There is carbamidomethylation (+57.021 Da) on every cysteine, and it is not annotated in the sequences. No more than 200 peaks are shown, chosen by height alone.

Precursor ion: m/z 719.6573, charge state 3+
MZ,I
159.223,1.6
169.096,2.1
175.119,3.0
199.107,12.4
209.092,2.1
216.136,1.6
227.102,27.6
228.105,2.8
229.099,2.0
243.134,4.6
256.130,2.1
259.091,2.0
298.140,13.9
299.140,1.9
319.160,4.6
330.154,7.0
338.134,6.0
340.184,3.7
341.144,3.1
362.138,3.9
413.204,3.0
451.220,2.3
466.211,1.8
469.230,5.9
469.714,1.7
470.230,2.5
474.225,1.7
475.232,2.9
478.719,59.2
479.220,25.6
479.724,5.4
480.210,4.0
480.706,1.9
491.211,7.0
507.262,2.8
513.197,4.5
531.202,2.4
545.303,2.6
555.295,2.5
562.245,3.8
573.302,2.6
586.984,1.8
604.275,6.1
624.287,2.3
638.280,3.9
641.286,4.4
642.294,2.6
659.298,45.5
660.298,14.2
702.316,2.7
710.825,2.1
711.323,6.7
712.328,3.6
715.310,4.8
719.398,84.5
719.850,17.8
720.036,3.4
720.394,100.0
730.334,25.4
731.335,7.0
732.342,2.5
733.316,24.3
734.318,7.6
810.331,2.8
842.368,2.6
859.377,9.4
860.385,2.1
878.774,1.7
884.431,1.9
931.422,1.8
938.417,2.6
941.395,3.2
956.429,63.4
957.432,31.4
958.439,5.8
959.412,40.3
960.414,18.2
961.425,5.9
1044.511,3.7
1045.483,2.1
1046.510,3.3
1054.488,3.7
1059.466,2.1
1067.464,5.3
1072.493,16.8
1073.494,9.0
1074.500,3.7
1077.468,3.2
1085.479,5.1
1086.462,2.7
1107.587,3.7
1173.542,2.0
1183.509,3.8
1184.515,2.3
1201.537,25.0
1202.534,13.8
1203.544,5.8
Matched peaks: int AP 169.096, b2-NH3+ 199.107, int EP-H2O 209.092, b2+ 216.136, int EP 227.102, int EP iso1 228.105, int EL 243.134, int EE 259.091, int PEA 298.140, int PEA iso1 299.140, y3+ 319.160, y7++ 330.154, int PEL 340.184, int PAGD 341.144, int EPEL 469.230, y10-H2O++ 469.714, int EPEL iso1 470.230, b4+ 475.232, y10++ 478.719, y10++ iso1 479.220, y10++ iso2 479.724, b8++ 480.210, y5+ 491.211, int PAGDGD 513.197, y6+ 562.245, b5+ 604.275, y7-H2O+ 641.286, y7-H2O+ iso1 642.294, y7+ 659.298, y7+ iso1 660.298, b6-H2O+ 715.310, y8+ 730.334, y8+ iso1 731.335, y8+ iso2 732.342, b6+ 733.316, b6+ iso1 734.318, y9+ 859.377, y9+ iso1 860.385, a8+ 931.422, y10-H2O+ 938.417, b8-H2O+ 941.395, y10+ 956.429, y10+ iso1 957.432, y10+ iso2 958.439, b8+ 959.412, b8+ iso1 960.414, b8+ iso2 961.425, b9-H2O+ 1054.488, y11-H2O+ 1067.464, b9+ 1072.493, b9+ iso1 1073.494, b9+ iso2 1074.500, y11+ 1085.479, a10+ 1173.542, b10+ 1201.537, b10+ iso1 1202.534, b10+ iso2 1203.544
Best match: KSCVEEPELEPEAPAGDGDK
Confidence: near certain, 99%
Elemental formula: C89H141N23O37S
Monoisotopic mass: 2155.9579 Da
Share of listed intensity explained: 67%
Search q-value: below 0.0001
Precursor neutral mass: 2155.950 Da
Residues the ladder does not order: K1-S2, C3-V4, P7-E8, G16-D17, G18-K20

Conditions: Origin (species): Cricetulus griseus. The study asks how lowering culture temperature changes the proteome of a monoclonal antibody-producing CHO-K1 cell line. Shake-flask cultures were grown at 37 °C, and after 48 h some flasks were shifted to 31 °C while the others stayed at 37 °C. Cells were sampled for label-free LC-MS/MS proteomics. Experimental condition: strain: CHO-K1 (monoclonal antibody producing); material: cells; medium: SFM-II; treatment: 37 °C (no shift). The proteins underwent trypsin digestion. Spectra from Orbitrap Eclipse, fragmentation method HCD.